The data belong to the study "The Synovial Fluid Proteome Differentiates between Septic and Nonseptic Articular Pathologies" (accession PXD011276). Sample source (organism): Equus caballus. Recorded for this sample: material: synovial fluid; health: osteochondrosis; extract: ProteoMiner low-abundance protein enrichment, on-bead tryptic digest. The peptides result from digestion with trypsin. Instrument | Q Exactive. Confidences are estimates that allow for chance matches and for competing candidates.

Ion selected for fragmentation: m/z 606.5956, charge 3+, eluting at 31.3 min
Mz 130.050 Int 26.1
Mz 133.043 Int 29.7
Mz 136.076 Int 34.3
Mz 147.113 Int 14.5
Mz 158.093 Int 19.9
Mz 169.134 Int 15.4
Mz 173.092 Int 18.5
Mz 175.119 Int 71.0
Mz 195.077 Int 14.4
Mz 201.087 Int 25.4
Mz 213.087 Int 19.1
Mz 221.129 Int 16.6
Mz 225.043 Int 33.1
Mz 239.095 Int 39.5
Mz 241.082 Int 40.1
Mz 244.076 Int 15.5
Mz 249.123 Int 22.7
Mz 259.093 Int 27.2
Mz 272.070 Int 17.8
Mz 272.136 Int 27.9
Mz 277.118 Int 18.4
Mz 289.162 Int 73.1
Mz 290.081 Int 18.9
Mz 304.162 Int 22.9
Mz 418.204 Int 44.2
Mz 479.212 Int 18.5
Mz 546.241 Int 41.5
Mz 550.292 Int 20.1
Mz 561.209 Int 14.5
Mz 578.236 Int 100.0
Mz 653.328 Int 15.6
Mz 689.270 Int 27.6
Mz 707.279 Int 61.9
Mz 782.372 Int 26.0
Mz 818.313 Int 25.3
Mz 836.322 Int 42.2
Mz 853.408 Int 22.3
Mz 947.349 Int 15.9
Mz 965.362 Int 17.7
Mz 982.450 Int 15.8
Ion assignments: 175.119 = y1 +R; 289.162 = y2 +N; 418.204 = y3 +E; 578.236 = y4 +C(cam); 707.279 = y5 +E; 836.322 = y6 +E; 965.362 = y7 +E; 653.328 = b5; 782.372 = b6 +E; 853.408 = b7 +A; 982.450 = b8 +E; 158.093 = y1-NH3; 272.136 = y2-NH3; 561.209 = y4-NH3; 689.270 = y5-H2O; 818.313 = y6-H2O; 947.349 = y7-H2O; 173.092 = int EA-CO; 201.087 = int EA; 221.129 = int FT-CO; 241.082 = int EE-H2O; 249.123 = int FT; 259.093 = int EE; 272.070 = int EC(cam)-H2O; 277.118 = int FE; 290.081 = int EC(cam); 133.043 = Imm-C(cam)
Call: KFTFEEAEEEC(cam)ENR - very strong, 99%
Molecular formula: C76H112N20O30S | Error: +4.2 ppm | Cleavages seen: 9 of 13 | From protein: Versican core protein (VCAN, A0A5F5PVK6) | Organism: Equus caballus | Neutral mass: 1816.765 Da | Residues the ladder does not order: K1-E5